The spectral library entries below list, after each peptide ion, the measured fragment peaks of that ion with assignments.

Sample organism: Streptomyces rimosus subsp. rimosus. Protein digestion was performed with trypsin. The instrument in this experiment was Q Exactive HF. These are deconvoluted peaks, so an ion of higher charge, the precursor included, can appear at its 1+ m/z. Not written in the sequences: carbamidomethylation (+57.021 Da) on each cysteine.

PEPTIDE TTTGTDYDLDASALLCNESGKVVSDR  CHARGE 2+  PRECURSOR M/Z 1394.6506
191.094	5	?
290.146	8	y2
375.152	11	internal TGTD
377.179	45	y3
476.249	38	y4
541.226	9	?
559.234	8	b6-18
575.316	33	y5
577.246	11	b6
635.235	6	?
653.244	11	?
704.291	9	?
722.305	5	b7-18
760.434	19	y7
819.320	6	?
837.327	8	b8-18
847.465	36	y8
853.439	6	y16^2
855.339	17	b8
881.352	7	?
932.401	7	?
950.417	7	b9-18
967.493	10	y18^2
968.456	6	?
976.516	14	y9
1047.438	6	?
1065.445	5	b10-18
1073.528	5	y10-17
1083.448	17	b10
1090.553	30	y10
1118.466	5	?
1233.556	9	y11-17
1250.581	90	y11
1294.560	6	b13-18
1345.641	11	?
1363.666	100	y12
1376.672	11	?
1377.151	5	?
1476.749	64	y13
1547.790	52	y14
1549.778	6	?
1617.792	8	y15-17
1634.821	68	y15
1636.780	7	?
1688.834	6	y16-17
1705.855	97	y16
1803.856	5	y17-17
1820.885	63	y17
1822.903	7	?
1933.976	23	y18
2048.991	29	y19
2049.012	21	?
2212.061	42	y20
2212.092	9	?
2213.035	8	?
2327.101	11	y21
2328.071	6	?
2412.179	6	?
2485.150	19	y23
2568.190	10	y24-18
2585.199	15	?
2614.159	15	?
2743.267	8	?
2770.289	47	?
Chance of being right: 0.99

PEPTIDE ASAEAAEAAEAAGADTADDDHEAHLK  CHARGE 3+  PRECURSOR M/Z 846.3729
175.120	23	?
191.087	29	?
201.088	91	internal AE
203.102	14	?
212.104	54	b3-18
230.115	22	b3
240.135	15	?
243.134	37	?
260.197	15	y2
263.088	13	?
272.125	100	internal AEA
288.119	26	internal SAE
298.140	12	?
325.151	12	?
338.209	28	?
341.147	30	b4-18
343.162	37	internal AEAA
356.220	36	?
359.157	50	b4
375.223	13	?
383.197	21	?
397.257	13	y3
409.245	14	?
412.184	31	b5-18
414.199	17	?
427.258	22	?
430.194	21	b5
454.234	13	?
468.295	14	y4
472.243	14	?
492.195	17	?
496.278	37	?
498.221	16	?
541.227	15	?
543.244	21	?
547.274	17	?
567.316	24	?
585.323	12	?
660.362	23	?
734.397	30	y6
747.832	20	y14^2
828.435	28	?
829.426	26	?
849.427	27	y7
858.432	19	?
916.489	28	?
962.404	16	?
964.448	26	y8
1079.488	19	y9
1084.576	53	?
1150.514	47	y10
1251.567	36	y11
1304.683	15	?
1366.593	60	y12
1437.626	29	y13
1453.573	16	?
1494.655	100	y14
1565.689	80	y15
1636.722	73	y16
1747.755	19	y17-18
1765.768	32	y17
1836.796	49	y18
1907.849	45	y19
2210.983	32	?
Chance of being right: 0.99

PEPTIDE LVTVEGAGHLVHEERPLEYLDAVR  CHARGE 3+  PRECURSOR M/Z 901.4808
191.088	4	?
199.181	5	?
201.124	7	internal VT
213.160	15	b2
229.118	4	internal VE
284.198	3	?
296.197	12	b3-18
314.208	15	b3
345.226	18	y3
352.161	4	?
395.267	5	b4-18
427.221	4	?
452.218	3	?
458.238	13	?
477.242	5	?
592.268	3	?
598.295	5	?
736.402	3	y6
797.082	4	y21^3
798.440	5	?
809.417	3	?
825.092	3	?
863.453	6	y14^2
877.404	14	?
883.466	4	?
884.472	13	?
956.514	3	?
976.474	7	?
977.509	3	?
1050.570	4	?
1075.595	8	?
1105.515	13	?
1121.606	6	?
1124.600	24	?
1178.619	14	?
1204.584	10	?
1237.157	3	?
1237.643	7	?
1247.125	5	?
1315.661	7	?
1315.679	16	?
1333.625	16	?
1354.671	4	?
1360.728	9	y11
1489.776	3	y12
1574.772	3	?
1575.795	26	?
1626.822	11	y13
1630.824	3	?
1838.987	16	y15
1976.033	16	y16
2033.061	34	y17
2104.101	16	y18
2143.114	3	y19-18
2161.121	91	y19
2272.148	15	y20-18
2272.177	8	?
2290.163	100	y20
2357.248	8	?
2389.231	30	y21
2389.258	13	?
2490.281	100	y22
2589.362	14	y23
2684.425	6	?
Chance of being right: 0.99